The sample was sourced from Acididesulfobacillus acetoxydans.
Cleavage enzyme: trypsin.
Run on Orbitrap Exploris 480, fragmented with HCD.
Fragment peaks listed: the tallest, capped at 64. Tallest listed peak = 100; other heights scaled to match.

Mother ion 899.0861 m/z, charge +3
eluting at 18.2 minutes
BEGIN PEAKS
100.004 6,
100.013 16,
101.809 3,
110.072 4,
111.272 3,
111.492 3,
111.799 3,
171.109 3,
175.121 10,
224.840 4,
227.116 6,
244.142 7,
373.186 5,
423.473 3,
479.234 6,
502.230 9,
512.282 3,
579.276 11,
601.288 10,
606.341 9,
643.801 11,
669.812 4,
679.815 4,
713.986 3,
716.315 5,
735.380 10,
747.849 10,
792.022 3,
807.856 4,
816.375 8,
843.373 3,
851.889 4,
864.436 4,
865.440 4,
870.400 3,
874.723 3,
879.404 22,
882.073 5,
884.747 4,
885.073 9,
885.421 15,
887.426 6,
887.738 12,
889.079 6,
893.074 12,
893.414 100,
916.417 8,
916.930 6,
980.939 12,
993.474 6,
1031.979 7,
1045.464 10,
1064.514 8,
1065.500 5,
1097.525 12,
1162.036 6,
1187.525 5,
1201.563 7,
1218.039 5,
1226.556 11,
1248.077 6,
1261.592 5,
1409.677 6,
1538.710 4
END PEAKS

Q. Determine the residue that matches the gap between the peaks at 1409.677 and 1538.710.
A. Observed difference: 129.033. Matching residue: glutamate (E). Residue mass: 129.043.

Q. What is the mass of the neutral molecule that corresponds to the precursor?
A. That works out to 2694.236 Da: (m/z − 1.00728) × 3.

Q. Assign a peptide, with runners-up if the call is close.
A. SREEMPARAEEAHHAEEEGINFR
Estimated confidence: very high

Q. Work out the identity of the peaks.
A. 893.414 (precursor-NH3^3+), 893.074 (precursor-H2O^3+), 1097.525 (y19^2+), 980.939 (b17^2+), 643.801 (b11^2+), 579.276 (b10^2+), 1226.556 (y21^2+), 1045.464 (b18^2+), 601.288 (y10^2+), 747.849 (b13^2+), 735.380 (y6), 175.121 (y1), 606.341 (y5), 502.230 (b4), 816.375 (b14^2+), 916.417 (b16^2+), 1064.514 (y9), 1201.563 (y10), 1031.979 (y18^2+), 244.142 (b2), 479.234 (b8^2+), 993.474 (y8), 1409.677 (y12), 1162.036 (y20^2+), 227.116 (b2-NH3), 373.186 (b3), 1218.039 (y21-NH3^2+), 1187.525 (b21^2+), 807.856 (b14-NH3^2+), 110.072 (immonium H), 865.440 (y7 13C), 864.436 (y7), 1538.710 (y13), 851.889 (b15^2+), 669.812 (y11^2+), 843.373 (b15-NH3^2+)